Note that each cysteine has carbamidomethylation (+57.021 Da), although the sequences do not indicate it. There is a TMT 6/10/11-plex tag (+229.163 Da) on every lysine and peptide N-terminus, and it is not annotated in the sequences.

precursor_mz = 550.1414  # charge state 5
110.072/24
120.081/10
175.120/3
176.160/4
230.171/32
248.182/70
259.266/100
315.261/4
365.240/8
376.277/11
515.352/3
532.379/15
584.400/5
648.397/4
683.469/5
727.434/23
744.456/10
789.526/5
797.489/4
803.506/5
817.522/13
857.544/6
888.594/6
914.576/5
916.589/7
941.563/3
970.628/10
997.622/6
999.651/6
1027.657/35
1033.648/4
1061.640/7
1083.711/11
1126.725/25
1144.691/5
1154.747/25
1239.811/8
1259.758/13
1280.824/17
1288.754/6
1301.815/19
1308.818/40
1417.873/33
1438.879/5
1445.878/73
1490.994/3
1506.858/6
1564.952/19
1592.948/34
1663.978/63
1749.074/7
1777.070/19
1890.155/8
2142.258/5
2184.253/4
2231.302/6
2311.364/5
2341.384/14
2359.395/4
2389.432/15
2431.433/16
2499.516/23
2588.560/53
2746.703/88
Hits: unidentified

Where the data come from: Origin (species): Bacillus subtilis PY79. The sample: strain: PY79; material: mature spores; extract: high pH reversed-phase peptide fraction; fraction: 8. Protease: trypsin. The instrument in this experiment was Orbitrap Fusion.